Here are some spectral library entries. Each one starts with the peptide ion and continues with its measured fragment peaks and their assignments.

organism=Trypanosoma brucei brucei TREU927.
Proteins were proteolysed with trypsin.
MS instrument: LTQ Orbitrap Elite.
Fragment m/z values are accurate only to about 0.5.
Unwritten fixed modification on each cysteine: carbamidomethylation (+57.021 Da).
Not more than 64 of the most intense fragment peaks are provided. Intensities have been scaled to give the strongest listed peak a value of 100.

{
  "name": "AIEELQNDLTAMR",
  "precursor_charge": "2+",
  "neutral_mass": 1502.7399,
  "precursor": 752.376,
  "mass": [306.2,377.3,443.2,478.2,522.7,556.4,587.4,591.3,594.3,603.3,605.5,636.2,643.2,651.6,660.5,665.3,670.9,673.6,679.8,684.3,687.3,688.1,688.9,706.4,708.4,716.7,720.1,721.2,722.2,724.2,726.3,729.2,730.1,730.9,733.3,734.7,735.5,736.4,738.0,740.2,741.3,742.7,743.8,820.5,821.5,848.8,897.9,913.5,930.6,931.6,948.6,949.5,1005.2,1009.6,1026.4,1061.6,1062.8,1127.6,1180.8,1190.8,1199.7,1319.8,1329.8,1330.8],
  "y": [14,22,17,45,7,23,7,15,11,13,7,19,7,14,24,9,8,8,26,15,24,19,26,23,9,9,12,9,25,9,9,14,21,10,20,100,16,7,11,10,9,41,61,56,14,14,9,14,8,8,55,8,10,7,19,20,8,14,7,15,7,7,16,8],
  "ann": ["y2","y3","b4","y4","","b5","","y5","","","","","","","y11++","","","","","b6","","","","y6","","","","","","","","","","","","","","","","","","","precursor-H2O++","y7","y7 iso1","","","b8","y8-H2O","","y8","y8 iso1","","b9-NH3","b9","y9","y9 iso1","b10","b11-H2O","y10","","y11","b12","b12 iso1"]
}
Confidence in the match: very high

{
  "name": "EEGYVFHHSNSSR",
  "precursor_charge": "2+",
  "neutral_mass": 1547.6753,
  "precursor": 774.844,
  "mass": [285.2,349.2,403.4,412.7,433.2,434.3,451.1,461.2,463.2,486.4,532.3,533.2,535.9,550.2,551.3,560.2,578.3,608.3,617.6,637.0,646.1,669.4,670.3,687.3,688.3,701.7,710.6,735.6,745.1,748.2,748.9,757.1,757.8,766.0,766.8,816.5,824.4,825.4,834.5,844.3,845.4,862.3,863.5,953.6,971.4,972.5,981.5,982.5,999.5,1000.5,1070.5,1071.6,1086.5],
  "y": [1,1,1,2,5,1,1,5,3,2,3,2,5,14,2,5,2,1,3,1,20,1,1,25,7,2,7,3,1,1,1,28,6,100,2,1,18,5,1,5,3,7,2,1,23,10,4,2,3,1,4,2,1],
  "ann": ["","y3","","y7++","","","","b4-H2O","y4","y8++","y5-H2O","","y9++","y5","y5 iso1","b5-H2O","","","","","y11++","","","y6","y6 iso1","","","","","","","","","precursor-H2O++","","","y7","y7 iso1","","b7-H2O","","b7","b7 iso1","","y8","y8 iso1","b8-H2O","b8-H2O iso1","b8","b8 iso1","y9","y9 iso1",""]
}
Confidence in the match: very high

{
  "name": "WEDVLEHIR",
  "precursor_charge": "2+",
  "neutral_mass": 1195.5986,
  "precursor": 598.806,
  "mass": [175.1,288.1,306.1,316.1,327.3,405.2,406.2,425.3,431.1,441.4,484.3,485.2,492.8,502.3,503.5,506.9,512.0,520.3,533.4,534.6,536.4,541.1,542.2,554.3,555.4,559.3,566.6,568.0,569.0,575.0,577.2,579.0,580.1,581.1,581.9,583.2,583.9,586.3,587.2,588.6,589.6,590.4,664.5,667.4,668.4,695.4,720.4,737.0,766.5,774.4,782.2,792.4,793.5,804.8,825.4,826.4,881.6,882.5,893.5,994.6,995.5,1022.5,1023.5,1040.6],
  "y": [11,7,4,6,5,100,10,7,6,4,7,4,4,4,4,7,4,5,6,5,5,9,6,13,6,4,6,8,6,6,7,4,7,25,16,7,30,4,8,5,33,78,4,13,4,5,5,7,4,4,7,100,31,4,7,5,15,5,4,7,10,14,6,4],
  "ann": ["y1","","","b2","","","","y3","b3","","","","","a4","","","","","","","y4-H2O","","","y4","y4 iso1","","","","","","","","","","","","","","","","precursor-H2O++","","","y5","y5 iso1","","","","y6","","","","","","","","y7","y7 iso1","","","","b8","b8 iso1",""]
}
Confidence in the match: very high

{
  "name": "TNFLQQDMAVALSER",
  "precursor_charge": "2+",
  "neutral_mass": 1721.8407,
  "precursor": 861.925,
  "mass": [363.2,391.2,476.4,487.3,488.4,504.3,575.3,576.4,652.8,668.0,674.4,675.3,717.5,718.4,732.5,733.4,734.5,739.5,745.6,746.5,754.5,774.9,793.7,794.5,796.7,830.6,831.6,844.7,852.4,876.6,891.6,926.5,961.5,970.6,971.5,989.5,991.6,992.6,1032.4,1049.6,1059.6,1062.1,1063.0,1069.3,1100.4,1108.8,1109.6,1119.5,1120.6,1131.7,1148.7,1149.7,1187.7,1190.3,1191.4,1202.5,1219.6,1247.6,1248.7,1314.8,1332.7,1333.7,1360.7,1361.8],
  "y": [16,36,10,8,6,32,100,20,9,7,32,6,12,9,7,15,7,17,41,9,24,11,10,8,9,8,12,12,7,13,6,6,9,9,10,7,30,14,9,8,8,12,9,11,6,41,8,40,15,11,25,12,8,7,6,11,13,33,18,8,14,7,17,11],
  "ann": ["b3","y3","b4","","","y4","y5","","","","y6","y6 iso1","","","b6","","","","y7","y7 iso1","y13++","","","","","","","","","y8","","","b8-NH3","","","","y9","y9 iso1","b9-NH3","b9","","","","","","","","y10","y10 iso1","","b10","b10 iso1","","","","b11-NH3","b11","y11","y11 iso1","","b12","b12 iso1","y12","y12 iso1"]
}
Confidence in the match: very high

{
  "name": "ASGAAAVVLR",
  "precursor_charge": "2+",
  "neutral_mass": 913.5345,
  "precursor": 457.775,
  "mass": [159.0,175.1,198.1,259.3,276.2,285.4,286.2,287.1,288.3,326.3,327.2,340.2,342.4,358.3,379.1,384.3,387.3,399.0,405.1,411.2,412.3,414.4,420.4,422.5,423.4,424.3,427.4,429.0,430.0,438.4,439.3,440.4,441.5,442.6,443.3,444.0,445.6,446.4,448.5,449.3,450.2,472.4,473.4,486.3,487.5,493.3,510.4,522.0,528.4,557.4,558.6,569.4,570.4,572.7,598.1,603.6,619.5,620.4,627.5,628.5,629.6,740.5,745.6,756.6],
  "y": [6,8,4,5,7,60,10,10,9,6,4,7,5,15,6,6,18,20,34,10,5,4,4,5,4,5,4,19,7,6,12,12,5,8,15,7,6,5,100,12,4,12,8,24,5,5,5,5,7,41,4,11,13,12,9,5,4,9,7,25,4,7,5,16],
  "ann": ["","","b3-H2O","a4","","","","b4","y2","","","b5-H2O","","b5","","","y3","","","b6-H2O","","","","","","","","","","","","","","","","","","","precursor-H2O++","","","","","y4","y4 iso1","","b7-H2O","","b7","y5","y5 iso1","","","","","","","","b8","y6","y6 iso1","b9","","y8"]
}
Confidence in the match: very high